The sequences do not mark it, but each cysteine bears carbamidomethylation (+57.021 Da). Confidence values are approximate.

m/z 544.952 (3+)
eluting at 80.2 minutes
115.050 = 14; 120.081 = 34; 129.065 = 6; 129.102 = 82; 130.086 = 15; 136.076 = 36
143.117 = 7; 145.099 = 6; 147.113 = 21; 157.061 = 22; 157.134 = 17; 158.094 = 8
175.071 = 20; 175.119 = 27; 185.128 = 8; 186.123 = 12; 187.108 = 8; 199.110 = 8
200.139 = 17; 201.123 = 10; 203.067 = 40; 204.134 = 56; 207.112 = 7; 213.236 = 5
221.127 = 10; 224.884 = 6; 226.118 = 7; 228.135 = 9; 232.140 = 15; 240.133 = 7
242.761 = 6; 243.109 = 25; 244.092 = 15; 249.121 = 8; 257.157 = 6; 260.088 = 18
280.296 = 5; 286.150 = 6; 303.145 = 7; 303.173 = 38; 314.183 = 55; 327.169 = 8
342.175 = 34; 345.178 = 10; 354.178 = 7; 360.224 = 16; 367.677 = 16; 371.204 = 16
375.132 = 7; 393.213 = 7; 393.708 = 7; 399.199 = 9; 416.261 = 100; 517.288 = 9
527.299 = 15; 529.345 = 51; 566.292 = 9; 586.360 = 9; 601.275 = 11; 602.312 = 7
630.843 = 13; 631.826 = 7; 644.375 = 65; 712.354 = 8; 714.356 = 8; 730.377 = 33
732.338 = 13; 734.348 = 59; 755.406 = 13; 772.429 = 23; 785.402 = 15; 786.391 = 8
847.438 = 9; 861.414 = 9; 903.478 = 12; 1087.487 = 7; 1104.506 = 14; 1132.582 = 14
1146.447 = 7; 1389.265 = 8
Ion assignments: AG internal (129.065); IA-CO internal (157.134); y1-NH3 (158.094); a2 (175.071); y1 (175.119); IA internal (185.128); b2 (203.067); y2 (232.140); QD internal (244.092); b3 (260.088); y3-NH3 (286.150); y3 (303.173); y6-NH3++ (314.183); MQD internal (375.132); y4 (416.261); y5 (529.345); b6 (602.312); y11++ (630.843); y6 (644.375); b7-H2O (712.354); b7 (730.377); y7-NH3 (755.406); y7 (772.429); b8 (861.414); y8 (903.478); b10-NH3 (1087.487); b10 (1104.506); y10 (1132.582)
Candidate sequences:
  SDGLKTQMQDIIAGR, confident
Modified residues: none
Theoretical neutral mass: 1631.8301 Da
Intensity explained: 46%
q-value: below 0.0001
Protein match: PTS system glucose-specific transporter subunit IICBA (BATR1942_04710, A0ABM5LVL4)

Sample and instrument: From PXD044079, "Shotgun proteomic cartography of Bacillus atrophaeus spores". The sample material stems from Bacillus atrophaeus ATCC 9372. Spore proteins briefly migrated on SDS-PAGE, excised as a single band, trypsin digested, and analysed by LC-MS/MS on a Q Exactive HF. Recorded for this sample: strain: ATCC 9372; material: spores; extract: SDS-PAGE single band, trypsin digest. Proteins were subjected to digestion with trypsin. MS used: Q Exactive HF.